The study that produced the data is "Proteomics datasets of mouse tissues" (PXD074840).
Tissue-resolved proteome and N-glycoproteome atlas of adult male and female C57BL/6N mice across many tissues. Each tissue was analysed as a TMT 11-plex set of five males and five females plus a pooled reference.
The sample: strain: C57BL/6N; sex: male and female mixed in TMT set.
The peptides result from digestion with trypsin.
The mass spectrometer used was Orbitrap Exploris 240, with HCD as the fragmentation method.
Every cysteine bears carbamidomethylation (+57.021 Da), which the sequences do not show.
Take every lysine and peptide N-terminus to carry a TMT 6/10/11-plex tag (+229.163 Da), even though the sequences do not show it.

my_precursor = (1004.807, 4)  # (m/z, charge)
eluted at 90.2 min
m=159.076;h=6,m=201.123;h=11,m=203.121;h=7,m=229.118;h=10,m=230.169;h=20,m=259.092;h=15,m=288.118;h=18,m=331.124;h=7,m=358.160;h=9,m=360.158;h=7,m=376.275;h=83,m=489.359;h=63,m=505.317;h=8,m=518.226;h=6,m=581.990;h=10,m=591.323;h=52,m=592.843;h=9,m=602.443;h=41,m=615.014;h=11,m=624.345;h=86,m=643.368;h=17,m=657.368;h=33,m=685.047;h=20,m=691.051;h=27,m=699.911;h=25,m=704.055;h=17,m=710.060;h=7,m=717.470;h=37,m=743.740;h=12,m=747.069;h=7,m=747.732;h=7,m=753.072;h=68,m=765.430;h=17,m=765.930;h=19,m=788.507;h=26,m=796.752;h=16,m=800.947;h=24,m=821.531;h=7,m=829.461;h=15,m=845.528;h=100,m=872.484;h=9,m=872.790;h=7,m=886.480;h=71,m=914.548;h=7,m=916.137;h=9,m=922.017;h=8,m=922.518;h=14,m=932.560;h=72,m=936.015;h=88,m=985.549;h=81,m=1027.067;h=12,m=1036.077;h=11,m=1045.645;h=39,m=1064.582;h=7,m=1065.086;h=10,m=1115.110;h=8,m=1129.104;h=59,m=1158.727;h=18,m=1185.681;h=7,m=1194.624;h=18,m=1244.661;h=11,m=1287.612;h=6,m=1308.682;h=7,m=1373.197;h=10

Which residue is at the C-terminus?
Lysine, i.e. K.

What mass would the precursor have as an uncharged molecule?
4015.199 Da, from (m/z − 1.00728) × 4.

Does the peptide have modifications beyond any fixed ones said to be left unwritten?
The answer is no.

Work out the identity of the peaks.
y1 = 376.275; y2 = 489.359; y3 = 602.443; y4 = 717.470; y5 = 788.507; y6 = 845.528; y7 = 932.560; y8 = 1045.645; y9 = 1158.727; b3 = 821.531; b6 2+ = 592.843; b7 2+ = 643.368; b8 2+ = 699.911; b9 2+ = 765.430; b10 2+ = 800.947; b11 2+ = 829.461; b12 2+ = 886.480; b12 3+ = 591.323; b13 2+ = 936.015; b13 3+ = 624.345; b14 2+ = 985.549; b14 3+ = 657.368; b15 2+ = 1036.077; b15 3+ = 691.051; b16 2+ = 1064.582; b16 3+ = 710.060; b17 2+ = 1129.104; b17 3+ = 753.072; b18 2+ = 1194.624; b18 3+ = 796.752; b20 2+ = 1308.682; b20 3+ = 872.790; b21 2+ = 1373.197; y7-H2O = 914.548; y18-NH3 2+ = 1065.086; b15-H2O 2+ = 1027.067; internal-TG = 159.076; internal-VT = 201.123; internal-VE = 229.118; internal-EE = 259.092; internal-TGE = 288.118; internal-SGAD = 331.124; internal-VEE = 358.160; internal-EMV = 360.158; cleaved tag = 230.169; b9 2+ M+1 = 765.930

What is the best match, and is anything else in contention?
SKFPEHTIMAGNVVTGEMVEELILSGADIIK (secure)